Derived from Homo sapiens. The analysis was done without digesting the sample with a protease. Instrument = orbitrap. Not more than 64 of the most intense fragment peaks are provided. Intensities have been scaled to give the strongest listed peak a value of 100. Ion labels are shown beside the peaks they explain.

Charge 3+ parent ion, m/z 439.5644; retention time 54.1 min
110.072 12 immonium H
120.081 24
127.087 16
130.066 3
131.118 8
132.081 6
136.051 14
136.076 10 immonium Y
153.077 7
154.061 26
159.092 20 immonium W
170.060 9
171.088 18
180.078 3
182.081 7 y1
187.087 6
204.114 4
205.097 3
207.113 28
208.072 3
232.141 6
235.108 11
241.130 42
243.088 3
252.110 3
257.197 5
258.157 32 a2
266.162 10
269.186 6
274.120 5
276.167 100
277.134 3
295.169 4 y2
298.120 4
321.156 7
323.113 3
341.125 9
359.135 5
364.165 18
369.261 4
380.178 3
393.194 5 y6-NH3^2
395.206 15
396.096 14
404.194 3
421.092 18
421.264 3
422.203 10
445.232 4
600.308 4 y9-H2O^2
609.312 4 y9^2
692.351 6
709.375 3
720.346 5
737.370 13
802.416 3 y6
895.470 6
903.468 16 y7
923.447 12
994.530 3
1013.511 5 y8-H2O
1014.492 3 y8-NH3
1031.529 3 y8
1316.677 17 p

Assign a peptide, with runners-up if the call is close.
VWQTVRDHLY
Conf.: confident
Runners-up: none

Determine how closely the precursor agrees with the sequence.
Theoretical m/z = 439.5630, thus error = +3.1 ppm.

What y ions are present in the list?
y1, y2, y6, y7, y8 and y9.

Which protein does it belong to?
Golgi-specific brefeldin A-resistance guanine nucleotide exchange factor 1 (GBF1, Q92538), residues 1175 to 1184.

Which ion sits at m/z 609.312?
That peak, m/z 609.312, is y9^2: the last 9 residues (WQTVRDHLY), charge 2+.